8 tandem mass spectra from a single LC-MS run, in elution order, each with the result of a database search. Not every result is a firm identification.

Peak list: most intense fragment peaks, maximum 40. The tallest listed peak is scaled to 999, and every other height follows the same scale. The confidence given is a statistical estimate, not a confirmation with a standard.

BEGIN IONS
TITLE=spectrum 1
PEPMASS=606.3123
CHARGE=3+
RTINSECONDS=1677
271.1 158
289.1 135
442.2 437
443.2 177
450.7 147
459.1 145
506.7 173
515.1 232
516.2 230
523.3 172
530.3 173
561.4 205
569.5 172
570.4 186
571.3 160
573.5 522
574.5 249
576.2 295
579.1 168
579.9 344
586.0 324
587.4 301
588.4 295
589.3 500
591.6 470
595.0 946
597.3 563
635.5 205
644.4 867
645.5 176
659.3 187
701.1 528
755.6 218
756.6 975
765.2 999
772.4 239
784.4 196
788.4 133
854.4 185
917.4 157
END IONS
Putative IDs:
1. C(+57.02)KQLEEEQQALQK(+57.02)K 65%
2. C(+57.02)KQLEEEQQALQKK(+57.02) 5%
3. something else 30%
Observed mass: 1815.915 Da
Peak labels, assuming the first:
573.5 y4
644.4 y5 +A
772.4 y6 +Q
579.9 y9²⁺ +EEQ
701.1 y11²⁺ +LE
765.2 y12²⁺ +Q
289.1 b2 +C(+57.02)K
530.3 b4 +QL
659.3 b5 +E
788.4 b6 +E
917.4 b7 +E
459.1 b7²⁺
523.3 b8²⁺ +Q
587.4 b9²⁺ +Q
442.2 y3-H2O
635.5 y10-H2O²⁺
271.1 b2-H2O
443.2 y3-H2O+i
574.5 y4+i
645.5 y5+i

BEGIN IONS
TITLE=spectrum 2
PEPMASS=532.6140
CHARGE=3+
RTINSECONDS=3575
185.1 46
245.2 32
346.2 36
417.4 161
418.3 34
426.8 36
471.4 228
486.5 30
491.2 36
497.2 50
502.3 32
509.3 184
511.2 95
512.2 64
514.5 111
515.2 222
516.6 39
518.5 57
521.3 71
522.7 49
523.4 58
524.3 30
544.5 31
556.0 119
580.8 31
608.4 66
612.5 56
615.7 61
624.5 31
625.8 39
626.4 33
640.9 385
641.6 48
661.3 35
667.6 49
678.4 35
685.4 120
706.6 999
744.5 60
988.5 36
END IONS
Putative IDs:
1. ALMGLYN(+0.98)GQVLC(+57.02)KK 65%
2. ALMGLYNGQ(+0.98)VLC(+57.02)KK 20%
3. something else 15%
Observed mass: 1594.820 Da
Peak labels, assuming the first:
556.0 y9²⁺
612.5 y10²⁺ +L
640.9 y11²⁺ +G
706.6 y12²⁺ +M
471.4 y12³⁺
509.3 y13³⁺ +L
185.1 b2 +AL
661.3 b12²⁺

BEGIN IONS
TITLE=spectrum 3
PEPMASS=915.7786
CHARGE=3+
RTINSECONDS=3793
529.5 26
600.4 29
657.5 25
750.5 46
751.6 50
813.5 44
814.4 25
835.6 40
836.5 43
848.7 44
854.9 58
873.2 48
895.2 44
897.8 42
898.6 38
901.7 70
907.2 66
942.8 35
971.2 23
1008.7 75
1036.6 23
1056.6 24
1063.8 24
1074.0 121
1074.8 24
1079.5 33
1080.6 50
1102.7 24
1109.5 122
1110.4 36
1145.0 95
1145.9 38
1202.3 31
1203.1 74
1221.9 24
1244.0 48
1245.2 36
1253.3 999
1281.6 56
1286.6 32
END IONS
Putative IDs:
1. (+57.02)-AITDAAMMAEELKKEQDTSAHLER 35%
2. something else 65%
Observed mass: 2744.314 Da
Peak labels:
813.5 y7
1056.6 y9 +QD
907.2 y15²⁺
942.8 y16²⁺ +A
1074.0 y18²⁺ +MM
1109.5 y19²⁺ +A
1145.0 y20²⁺ +A
1202.3 y21²⁺ +D
600.4 b6
814.4 y7+i

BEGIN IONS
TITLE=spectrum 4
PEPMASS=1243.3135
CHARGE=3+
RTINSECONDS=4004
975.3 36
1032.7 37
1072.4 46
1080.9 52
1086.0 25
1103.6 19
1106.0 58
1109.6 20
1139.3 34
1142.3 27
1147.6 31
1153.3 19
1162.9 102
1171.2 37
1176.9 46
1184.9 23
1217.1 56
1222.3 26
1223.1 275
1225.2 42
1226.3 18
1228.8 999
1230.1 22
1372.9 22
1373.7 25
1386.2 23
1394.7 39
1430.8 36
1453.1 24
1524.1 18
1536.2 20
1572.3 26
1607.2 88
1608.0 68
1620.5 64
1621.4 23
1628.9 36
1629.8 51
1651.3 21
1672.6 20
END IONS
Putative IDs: no peptide assigned
Observed mass: 3726.919 Da

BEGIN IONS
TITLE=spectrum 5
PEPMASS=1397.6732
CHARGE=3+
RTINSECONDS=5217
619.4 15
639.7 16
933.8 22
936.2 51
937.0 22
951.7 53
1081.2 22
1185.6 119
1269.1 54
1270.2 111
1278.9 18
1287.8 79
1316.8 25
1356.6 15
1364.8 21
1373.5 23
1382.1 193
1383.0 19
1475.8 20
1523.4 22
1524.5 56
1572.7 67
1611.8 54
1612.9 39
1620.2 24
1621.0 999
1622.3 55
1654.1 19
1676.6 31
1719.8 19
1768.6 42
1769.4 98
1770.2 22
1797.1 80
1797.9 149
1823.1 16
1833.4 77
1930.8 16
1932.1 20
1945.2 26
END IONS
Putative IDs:
1. GVSSPVAGPAQPPPWPQPAPWSQPAFYDSSEQ(+0.98)IASRDER 45%
2. GVSSPVAGPAQPPPWPQPAPWSQ(+0.98)PAFYDSSEQIASRDER 15%
3. GVSSPVAGPAQPPPWPQPAPWSQPAFYDSSEQIASRDER picked at isotope +1 15%
4. something else 25%
Observed mass: 4189.998 Da
Peak labels, assuming the first:
1185.6 y20²⁺
1382.1 y24²⁺
1572.7 y27²⁺ +PPW
1621.0 y28²⁺ +P
1287.8 y35³⁺
1316.8 y36³⁺ +S
1611.8 y28-H2O²⁺

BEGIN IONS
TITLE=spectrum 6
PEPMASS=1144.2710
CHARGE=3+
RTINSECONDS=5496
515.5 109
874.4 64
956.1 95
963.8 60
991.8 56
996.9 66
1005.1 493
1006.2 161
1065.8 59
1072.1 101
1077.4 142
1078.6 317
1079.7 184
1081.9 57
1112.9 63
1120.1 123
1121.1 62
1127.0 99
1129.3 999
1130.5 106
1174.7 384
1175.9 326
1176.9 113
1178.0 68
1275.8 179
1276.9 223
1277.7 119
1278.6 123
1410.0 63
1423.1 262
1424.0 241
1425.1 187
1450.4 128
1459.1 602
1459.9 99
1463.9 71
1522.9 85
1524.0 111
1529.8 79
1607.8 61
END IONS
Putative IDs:
1. IHKLVIAN(+0.98)ALIEDEGEYVFTPDAYNVPLSAK 45%
2. something else 55%
Observed mass: 3429.791 Da
Peak labels:
515.5 y5
1077.4 y10
1174.7 y11 +P
1275.8 y12 +T
1423.1 y13 +F
1005.1 b18²⁺
1078.6 b19²⁺ +F
1129.3 b20²⁺ +T
1459.1 b26²⁺
1607.8 b29²⁺ +PLS
1072.1 b29³⁺
991.8 y18-H2O²⁺
1120.1 b20-H2O²⁺
1175.9 y11+i
1424.0 y13+i

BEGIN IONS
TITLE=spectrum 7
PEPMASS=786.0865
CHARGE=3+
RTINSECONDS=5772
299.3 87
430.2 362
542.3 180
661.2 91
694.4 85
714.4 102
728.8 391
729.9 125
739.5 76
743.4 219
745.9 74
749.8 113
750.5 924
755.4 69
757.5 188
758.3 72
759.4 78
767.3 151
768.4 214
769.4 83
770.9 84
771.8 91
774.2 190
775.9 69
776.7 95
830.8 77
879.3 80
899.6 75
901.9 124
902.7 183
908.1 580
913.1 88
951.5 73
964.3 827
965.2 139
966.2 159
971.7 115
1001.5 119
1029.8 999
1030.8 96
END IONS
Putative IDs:
1. (+57.02)-LKGADPEDVITGAFKVLDPEGK 25%
2. LK(+57.02)GADPEDVITGAFKVLDPEGK 15%
3. something else 60%
Observed mass: 2355.238 Da
Peak labels, assuming the first:
430.2 y4
757.5 y7 +VLD
908.1 y17²⁺
1001.5 y19²⁺ +AD
1029.8 y20²⁺ +G
299.3 b2 +(+57.02)-LK
542.3 b5 +GAD
768.4 b7 +PE
964.3 b18²⁺
739.5 y7-H2O
750.5 b7-H2O
769.4 b7+i

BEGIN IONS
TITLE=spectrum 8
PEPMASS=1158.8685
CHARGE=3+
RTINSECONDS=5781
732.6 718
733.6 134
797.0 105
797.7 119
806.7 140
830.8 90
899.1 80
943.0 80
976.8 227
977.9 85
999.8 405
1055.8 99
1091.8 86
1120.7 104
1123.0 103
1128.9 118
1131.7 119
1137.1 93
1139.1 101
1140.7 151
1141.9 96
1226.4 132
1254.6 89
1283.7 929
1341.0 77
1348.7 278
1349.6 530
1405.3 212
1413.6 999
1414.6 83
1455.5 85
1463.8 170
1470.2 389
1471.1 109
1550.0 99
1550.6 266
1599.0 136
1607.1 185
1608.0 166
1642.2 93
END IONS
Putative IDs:
1. NM(+15.99)NC(+57.02)IEMGGNPLEN(+0.98)SGFEPGAFDGLKLNYLR 50%
2. NM(+15.99)NC(+57.02)IEMGGN(+0.98)PLENSGFEPGAFDGLKLNYLR 20%
3. NM(+15.99)NC(+57.02)IEMGGNPLENSGFEPGAFDGLKLNYLR picked at isotope +1 15%
4. something else 15%
Observed mass: 3473.584 Da
Peak labels, assuming the first:
806.7 y6
976.8 y8 +GL
1091.8 y9 +D
1463.8 y13
732.6 y13²⁺
899.1 y16²⁺ +GFE
999.8 y18²⁺ +N(+0.98)S
1283.7 y24²⁺
1349.6 y25²⁺ +M
1413.6 y26²⁺ +E
1470.2 y27²⁺ +I
1550.6 y28²⁺ +C(+57.02)
977.9 y8+i

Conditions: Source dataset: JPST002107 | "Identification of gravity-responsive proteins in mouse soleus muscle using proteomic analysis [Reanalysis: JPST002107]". Species of origin: Mus musculus. Cleaved with trypsin. Instrument: LTQ Orbitrap Elite (fragmentation by CID). MS2 resolution: low (0.5 m/z tolerance).